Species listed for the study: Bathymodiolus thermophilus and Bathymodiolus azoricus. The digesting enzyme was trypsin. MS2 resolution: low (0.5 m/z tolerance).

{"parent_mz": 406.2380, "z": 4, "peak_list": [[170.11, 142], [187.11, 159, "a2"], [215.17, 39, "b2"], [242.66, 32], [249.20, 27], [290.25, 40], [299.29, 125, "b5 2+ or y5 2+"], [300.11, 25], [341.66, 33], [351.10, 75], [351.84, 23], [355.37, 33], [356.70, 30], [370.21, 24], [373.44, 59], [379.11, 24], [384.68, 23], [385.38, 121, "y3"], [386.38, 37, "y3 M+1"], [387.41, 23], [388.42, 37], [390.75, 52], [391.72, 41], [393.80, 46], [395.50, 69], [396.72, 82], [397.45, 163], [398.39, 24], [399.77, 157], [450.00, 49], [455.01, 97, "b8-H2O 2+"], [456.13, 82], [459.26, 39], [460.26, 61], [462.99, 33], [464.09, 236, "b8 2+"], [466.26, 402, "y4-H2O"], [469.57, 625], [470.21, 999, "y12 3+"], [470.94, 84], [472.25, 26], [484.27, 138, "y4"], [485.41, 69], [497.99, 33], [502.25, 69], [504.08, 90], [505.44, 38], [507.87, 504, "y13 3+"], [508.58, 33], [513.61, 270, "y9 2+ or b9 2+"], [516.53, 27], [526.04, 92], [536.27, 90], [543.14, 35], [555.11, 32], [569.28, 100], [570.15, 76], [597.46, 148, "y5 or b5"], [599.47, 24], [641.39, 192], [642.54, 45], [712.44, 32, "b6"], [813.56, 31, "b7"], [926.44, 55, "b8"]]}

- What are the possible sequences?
  TIRPEDTLVLVTHK, probability 99%

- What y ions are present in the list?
  y3, y4, y12 and y13.